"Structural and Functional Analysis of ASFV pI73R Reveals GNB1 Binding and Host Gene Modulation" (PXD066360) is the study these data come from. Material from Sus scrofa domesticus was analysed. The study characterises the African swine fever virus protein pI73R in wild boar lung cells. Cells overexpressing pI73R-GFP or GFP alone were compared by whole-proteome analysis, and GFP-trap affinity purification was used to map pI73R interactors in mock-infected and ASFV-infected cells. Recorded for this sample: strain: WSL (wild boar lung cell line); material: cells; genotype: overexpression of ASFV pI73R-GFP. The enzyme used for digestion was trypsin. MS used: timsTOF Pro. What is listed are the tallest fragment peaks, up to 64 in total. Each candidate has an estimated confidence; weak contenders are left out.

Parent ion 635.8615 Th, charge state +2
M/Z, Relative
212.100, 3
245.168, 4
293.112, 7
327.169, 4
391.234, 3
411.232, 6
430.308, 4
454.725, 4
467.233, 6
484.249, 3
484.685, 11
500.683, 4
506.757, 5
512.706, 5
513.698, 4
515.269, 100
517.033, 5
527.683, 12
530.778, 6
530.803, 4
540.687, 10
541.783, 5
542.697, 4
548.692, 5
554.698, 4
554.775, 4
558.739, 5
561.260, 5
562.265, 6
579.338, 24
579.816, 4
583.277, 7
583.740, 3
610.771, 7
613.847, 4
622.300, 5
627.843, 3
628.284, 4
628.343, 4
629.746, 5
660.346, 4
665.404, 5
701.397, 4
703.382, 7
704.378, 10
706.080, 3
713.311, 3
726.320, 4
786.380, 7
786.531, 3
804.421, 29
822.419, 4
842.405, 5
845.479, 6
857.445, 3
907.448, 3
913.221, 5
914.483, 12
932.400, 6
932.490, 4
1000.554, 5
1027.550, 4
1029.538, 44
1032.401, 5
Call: IKPQTPNTFPK, 99%
Mods: none | Molecular formula: C59H95N15O16 | Theoretical neutral mass: 1269.7081 Da | Mass error: +0.3 ppm | Stretches of unproven order: I1-K2, N7-T8, P10-K11
Fragment matches:
- internal-PQT, 327.169
- y3+, 391.234
- y9-NH3++, 506.757
- y9++, 515.269
- b6+, 665.404
- y6+, 703.382
- y7+, 804.421
- y8-H2O+, 914.483
- y8+, 932.490
- b9+, 1027.550
- y9+, 1029.538